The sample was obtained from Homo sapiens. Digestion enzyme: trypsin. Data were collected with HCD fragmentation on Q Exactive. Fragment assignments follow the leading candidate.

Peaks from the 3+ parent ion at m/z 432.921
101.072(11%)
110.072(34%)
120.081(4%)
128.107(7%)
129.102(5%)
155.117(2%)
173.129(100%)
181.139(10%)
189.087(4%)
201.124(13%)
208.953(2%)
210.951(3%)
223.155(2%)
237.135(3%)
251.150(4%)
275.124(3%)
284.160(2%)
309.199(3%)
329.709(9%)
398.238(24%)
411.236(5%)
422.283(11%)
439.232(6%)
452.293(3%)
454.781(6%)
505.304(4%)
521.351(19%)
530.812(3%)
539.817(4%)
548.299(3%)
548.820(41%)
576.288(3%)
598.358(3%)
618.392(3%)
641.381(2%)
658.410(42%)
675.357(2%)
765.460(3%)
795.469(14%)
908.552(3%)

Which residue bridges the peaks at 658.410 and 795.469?
The gap comes to 137.059. The residue that fits is histidine (H), residue mass 137.059.

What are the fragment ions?
y1 +R(+6) 181.139, y2 +Q 309.199, y3 +L 422.283, y4 +V 521.351, y5 +H 658.410, y5^2 329.709, y6 +H 795.469, y6^2 398.238, y7 +L 908.552, y7^2 454.781, y8^2 +T 505.304, y9^2 +S 548.820, y10^2 +V 598.358, b2 +TV 201.124, y5-NH3 641.381, y9-H2O^2 539.817, a2 173.129, int ST 189.087, int LH-CO 223.155, int HV 237.135, int LH 251.150, int HH 275.124, int STLH 439.232, imm(Q) 101.072, imm(H) 110.072

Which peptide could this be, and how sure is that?
TVSTLHHVLQR(+6) (confidence 0.99)

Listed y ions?
y1, y2, y3, y4, y5, y6, y7, y8, y9 and y10.

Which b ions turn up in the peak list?
b2.

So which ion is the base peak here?
The peak at m/z 173.129 comes from a2, that is, the first 2 residues (TV), charge 1+, minus CO.

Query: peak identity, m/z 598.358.
mz=598.358; ion=y10^2; description=the last 10 residues (VSTLHHVLQR), charge 2+